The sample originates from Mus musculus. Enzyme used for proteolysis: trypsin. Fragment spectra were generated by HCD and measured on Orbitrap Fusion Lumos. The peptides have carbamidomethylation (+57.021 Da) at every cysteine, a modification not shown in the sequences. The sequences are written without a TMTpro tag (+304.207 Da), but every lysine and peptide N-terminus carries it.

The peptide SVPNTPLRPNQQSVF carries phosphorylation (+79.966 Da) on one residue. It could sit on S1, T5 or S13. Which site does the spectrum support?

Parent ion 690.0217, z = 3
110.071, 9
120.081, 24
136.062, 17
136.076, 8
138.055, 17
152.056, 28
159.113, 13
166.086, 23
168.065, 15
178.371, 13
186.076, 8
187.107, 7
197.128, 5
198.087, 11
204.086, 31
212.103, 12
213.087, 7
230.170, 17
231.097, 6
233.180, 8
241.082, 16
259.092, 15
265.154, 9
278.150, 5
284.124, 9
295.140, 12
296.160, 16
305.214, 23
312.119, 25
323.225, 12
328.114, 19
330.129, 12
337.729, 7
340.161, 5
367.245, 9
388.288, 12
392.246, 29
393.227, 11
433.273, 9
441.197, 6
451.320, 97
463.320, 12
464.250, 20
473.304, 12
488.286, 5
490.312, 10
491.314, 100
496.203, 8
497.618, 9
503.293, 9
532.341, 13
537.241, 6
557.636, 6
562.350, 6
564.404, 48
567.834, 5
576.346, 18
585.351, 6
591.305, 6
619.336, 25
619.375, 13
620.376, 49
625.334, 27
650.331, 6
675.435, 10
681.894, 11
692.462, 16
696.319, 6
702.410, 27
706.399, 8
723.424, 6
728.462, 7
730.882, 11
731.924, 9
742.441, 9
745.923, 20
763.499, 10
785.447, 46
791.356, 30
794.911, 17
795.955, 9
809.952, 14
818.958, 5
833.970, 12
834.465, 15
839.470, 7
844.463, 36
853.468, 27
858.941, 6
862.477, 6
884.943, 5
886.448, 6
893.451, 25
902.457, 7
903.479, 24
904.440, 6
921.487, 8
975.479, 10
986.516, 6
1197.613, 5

Ion(s) b1 at 392.246, b2 at 491.314 and b4 at 702.410: match for T5, no match for S1. The observation of b8(2+) at 625.334, b10(2+) at 730.882 and b11(2+) at 794.911 is consistent with T5 and inconsistent with S13. The modified site is T5, giving SVPNT(+79.97)PLRPNQQSVF.

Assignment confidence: near certain
Ion assignments:
491.31 → b2
785.45 → b5-H3PO4
392.25 → b1
853.47 → b13-H3PO4(2+)
702.41 → b4
625.33 → b8(2+)
893.45 → b13-H2O(2+)
120.08 → immonium F
305.21 → tag ion
166.09 → y1
745.92 → b11-H3PO4(2+)
576.35 → b8-H3PO4(2+)
794.91 → b11(2+)
809.95 → b12-H3PO4(2+)
463.32 → a2
473.30 → b2-H2O
681.89 → b10-H3PO4(2+)
730.88 → b10(2+)
367.25 → int. PLR
265.15 → y2
706.40 → int. PLRPNQ
902.46 → b13(2+)
858.94 → b12(2+)
340.16 → int. PNQ